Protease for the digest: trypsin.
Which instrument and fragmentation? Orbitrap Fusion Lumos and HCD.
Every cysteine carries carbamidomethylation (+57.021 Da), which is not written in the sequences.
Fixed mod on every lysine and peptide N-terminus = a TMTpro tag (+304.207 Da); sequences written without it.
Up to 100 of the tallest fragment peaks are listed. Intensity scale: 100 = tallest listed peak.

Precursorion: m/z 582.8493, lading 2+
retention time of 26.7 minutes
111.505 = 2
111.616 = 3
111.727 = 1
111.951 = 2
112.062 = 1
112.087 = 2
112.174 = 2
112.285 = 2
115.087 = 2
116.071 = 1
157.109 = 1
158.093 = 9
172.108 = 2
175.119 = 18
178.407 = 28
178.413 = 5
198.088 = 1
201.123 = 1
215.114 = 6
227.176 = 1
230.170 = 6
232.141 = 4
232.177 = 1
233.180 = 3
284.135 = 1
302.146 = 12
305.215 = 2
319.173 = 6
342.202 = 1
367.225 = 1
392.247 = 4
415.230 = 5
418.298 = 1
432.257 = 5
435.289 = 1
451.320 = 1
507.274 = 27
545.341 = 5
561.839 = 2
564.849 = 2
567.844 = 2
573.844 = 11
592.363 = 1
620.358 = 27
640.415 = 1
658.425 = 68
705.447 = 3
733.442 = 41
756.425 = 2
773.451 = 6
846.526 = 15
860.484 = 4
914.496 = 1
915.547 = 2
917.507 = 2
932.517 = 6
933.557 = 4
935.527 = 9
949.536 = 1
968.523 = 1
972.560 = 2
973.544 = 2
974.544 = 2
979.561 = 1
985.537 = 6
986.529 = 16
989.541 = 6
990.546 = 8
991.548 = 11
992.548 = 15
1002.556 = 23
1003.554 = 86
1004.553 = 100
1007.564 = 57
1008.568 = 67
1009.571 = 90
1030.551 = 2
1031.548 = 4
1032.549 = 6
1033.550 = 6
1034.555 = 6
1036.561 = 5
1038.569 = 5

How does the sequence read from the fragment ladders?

Neutral precursor mass: 1163.684 Da, from m/z 582.8493 at charge 2+.

The y series goes from the C-terminus, and its starting value is water plus a proton (19.018):
y1 175.119: +156.101 = R
y2 232.141: +57.022 = G
y3 319.173: +87.032 = S
y4 432.257: +113.084 = L/I
y5 545.341: +113.084 = L/I
y6 658.425: +113.084 = L/I
y7 773.451: +115.026 = D
Final y -> MH+: 391.24 = S with the terminal +304.21

b series | from N-terminus | start H+ (1.007):
b1 392.247: +391.240 = S with the terminal +304.21
b2 507.274: +115.027 = D
b3 620.358: +113.084 = L/I
b4 733.442: +113.084 = L/I
b5 846.526: +113.084 = L/I
b6 933.557: +87.031 = S
Last b ion to MH+ minus water: 213.12 = possibly G + R, or N + V (order not shown)

It matches SDLLLSGR, which is 1163.683 Da by calculation. The steps do not tell L from I, so the letters chosen there are not shown by the ladders.

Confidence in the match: 99%
Marked peaks: 175.119: y1, 232.141: y2, 319.173: y3, 432.257: y4, 545.341: y5, 658.425: y6, 773.451: y7, 392.247: b1, 507.274: b2, 620.358: b3, 733.442: b4, 846.526: b5, 933.557: b6, 157.109: y1-H2O, 158.093: y1-NH3, 215.114: y2-NH3, 302.146: y3-NH3, 415.230: y4-NH3, 640.415: y6-H2O, 756.425: y7-NH3, 915.547: b6-H2O, 972.560: b7-H2O, 592.363: a3, 705.447: a4, 573.844: parent-H2O^2, 342.202: int(DLL), 112.087: Imm-R-NH3, 305.215: tag ion